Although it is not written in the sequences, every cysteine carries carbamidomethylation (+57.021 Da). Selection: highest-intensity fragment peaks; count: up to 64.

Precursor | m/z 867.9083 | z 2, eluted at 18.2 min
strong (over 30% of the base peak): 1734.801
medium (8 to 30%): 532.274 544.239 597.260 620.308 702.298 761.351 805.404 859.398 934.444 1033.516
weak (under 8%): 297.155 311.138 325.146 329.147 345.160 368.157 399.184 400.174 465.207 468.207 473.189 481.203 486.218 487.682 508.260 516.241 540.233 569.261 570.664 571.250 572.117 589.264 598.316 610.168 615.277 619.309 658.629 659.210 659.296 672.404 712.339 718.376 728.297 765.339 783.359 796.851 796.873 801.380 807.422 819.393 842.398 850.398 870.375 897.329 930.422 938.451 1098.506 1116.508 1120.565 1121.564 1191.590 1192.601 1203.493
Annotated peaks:
y6	532.27
y7 +S	619.31
y8 +V	718.38
y9 +S	805.40
y10 +E	934.44
y11 +V	1033.52
y12 +S	1120.57
y13 +A	1191.59
y17++	761.35
y18++ +A	796.87
b7	544.24
b8 +A	615.28
b9 +S	702.30
b10 +V	801.38
b11 +E	930.42
b13 +SV	1116.51
y11-H2O++	508.26
b4-H2O	325.15
b8-H2O	597.26
b10-H2O	783.36
b13-H2O	1098.51
a7	516.24
prec-NH3++	859.40
internal AAEG	329.15
y13 iso1	1192.60
Ranking:
  AAAEGGSASVESVSGADAAK, 99%
Mods: none
Calculated mass: 1733.8068 Da
Explained intensity: 44%
Cleavages seen: 10 of 19
Neutral mass: 1733.802 Da
Cleavage: one end was not made by the enzyme

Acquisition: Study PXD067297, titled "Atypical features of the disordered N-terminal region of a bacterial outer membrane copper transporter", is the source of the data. Organism of origin: Caulobacter vibrioides NA1000. Sample details: strain: NA1000; medium: PYE. Proteolytic enzyme: trypsin. Spectra from timsTOF Pro.